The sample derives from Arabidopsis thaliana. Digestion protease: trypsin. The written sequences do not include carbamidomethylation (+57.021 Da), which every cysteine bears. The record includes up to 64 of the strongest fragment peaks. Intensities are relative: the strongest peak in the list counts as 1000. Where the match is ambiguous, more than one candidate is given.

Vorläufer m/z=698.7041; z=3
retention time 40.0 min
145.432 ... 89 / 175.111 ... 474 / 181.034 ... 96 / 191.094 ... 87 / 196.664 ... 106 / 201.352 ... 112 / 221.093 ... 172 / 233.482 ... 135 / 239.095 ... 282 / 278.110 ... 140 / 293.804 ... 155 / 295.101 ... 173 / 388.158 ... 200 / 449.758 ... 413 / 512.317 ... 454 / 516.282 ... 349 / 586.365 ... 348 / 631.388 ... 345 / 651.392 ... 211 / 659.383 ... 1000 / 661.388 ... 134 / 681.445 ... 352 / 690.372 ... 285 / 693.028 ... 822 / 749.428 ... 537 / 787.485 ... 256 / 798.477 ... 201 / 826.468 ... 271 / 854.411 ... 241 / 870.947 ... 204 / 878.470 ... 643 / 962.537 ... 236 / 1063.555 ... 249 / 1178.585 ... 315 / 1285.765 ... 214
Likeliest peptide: RELIFKEDGQEYAQVLR
Confidence: 99%
Modifications: none
Molecular formula: C93H148N26O29
Monoisotopic mass: 2093.0906 Da
Backbone bonds with an ion: 9 of 16
Precursor neutral mass: 2093.090 Da
Ion assignments: 449.758 b7-H2O(2+), 512.317 b4, 516.282 b8(2+), 586.365 y5, 631.388 a5, 659.383 b5, 693.028 prec-NH3(3+), 749.428 y6, 787.485 b6, 854.411 b14(2+), 878.470 y7, 1063.555 y9, 1178.585 y10